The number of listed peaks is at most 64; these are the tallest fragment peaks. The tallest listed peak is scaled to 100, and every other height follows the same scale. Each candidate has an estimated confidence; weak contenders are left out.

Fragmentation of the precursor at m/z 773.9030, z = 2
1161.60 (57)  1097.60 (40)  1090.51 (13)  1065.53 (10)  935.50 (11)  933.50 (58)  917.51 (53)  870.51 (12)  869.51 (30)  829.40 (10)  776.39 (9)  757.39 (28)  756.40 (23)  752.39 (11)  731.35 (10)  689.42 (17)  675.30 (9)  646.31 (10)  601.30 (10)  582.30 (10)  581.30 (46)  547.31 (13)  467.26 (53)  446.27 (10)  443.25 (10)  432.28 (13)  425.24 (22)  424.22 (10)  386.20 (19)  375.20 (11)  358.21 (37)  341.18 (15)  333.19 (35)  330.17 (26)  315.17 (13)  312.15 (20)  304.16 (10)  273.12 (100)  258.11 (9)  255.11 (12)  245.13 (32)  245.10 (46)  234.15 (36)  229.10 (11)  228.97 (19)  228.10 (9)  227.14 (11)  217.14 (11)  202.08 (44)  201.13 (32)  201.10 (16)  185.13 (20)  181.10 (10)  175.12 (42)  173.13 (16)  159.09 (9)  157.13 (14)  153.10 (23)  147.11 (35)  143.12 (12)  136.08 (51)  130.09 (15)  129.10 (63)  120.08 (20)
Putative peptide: ISGGAPMPM[Oxidation]GTVVVSK
Match confidence: 75%
Close rivals: ISGGAPM[Oxidation]PMGTVVVSK (prob. 25%)
Too few site-determining ions to place the modification firmly.
Measured neutral mass: 1545.791 Da
Ion assignments (first sequence):
- 129.10: y(1)-H2O
- 130.09: y(1)-NH3
- 147.11: y(1)
- 173.13: a(2)
- 201.13: b(2)
- 202.08: internal SGG
- 234.15: y(2)
- 273.12: internal SGGA
- 315.17: b(4)
- 358.21: a(5)
- 386.20: b(5)
- 432.28: y(4)
- 467.26: y(9)^2
- 581.30: y(11)^2
- 601.30: internal PM[Oxidation]GTVV
- 689.42: y(7)
- 869.51: y(9)-CH4SO
- 933.50: y(9)
- 1097.60: y(11)-CH4SO
- 1161.60: y(11)

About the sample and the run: The sample: organism: Metallosphaera javensis; material: whole cells; treatment: none (host monoculture). The proteins had been digested by trypsin. Tandem mass spectra were obtained on Orbitrap Exploris 480 by means of HCD fragmentation.